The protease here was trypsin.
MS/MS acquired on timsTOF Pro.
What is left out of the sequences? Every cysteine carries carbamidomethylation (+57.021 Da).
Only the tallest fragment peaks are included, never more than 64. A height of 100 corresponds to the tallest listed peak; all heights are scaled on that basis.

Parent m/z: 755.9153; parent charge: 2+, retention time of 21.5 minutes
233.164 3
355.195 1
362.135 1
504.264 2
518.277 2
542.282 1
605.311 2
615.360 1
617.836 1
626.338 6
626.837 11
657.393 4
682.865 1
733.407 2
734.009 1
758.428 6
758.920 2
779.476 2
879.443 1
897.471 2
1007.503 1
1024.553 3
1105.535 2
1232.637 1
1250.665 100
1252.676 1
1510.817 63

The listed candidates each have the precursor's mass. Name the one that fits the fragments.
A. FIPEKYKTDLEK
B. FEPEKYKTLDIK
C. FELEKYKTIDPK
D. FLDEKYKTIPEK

Answer: A
Matches (b and y ions) = 7 for A, 1 for B, 1 for C and 2 for D.

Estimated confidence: 99%
What each peak is: y4 (504.26), y5 +T (605.31), y6 +K (733.41), y8 +KY (1024.55), y10 +PE (1250.67), b5 (615.36), b11++ (682.87), y7-NH3 (879.44), y10-H2O (1232.64), b9-NH3 (1105.54), a2 (233.16), p (1510.82), int(PEK) (355.20)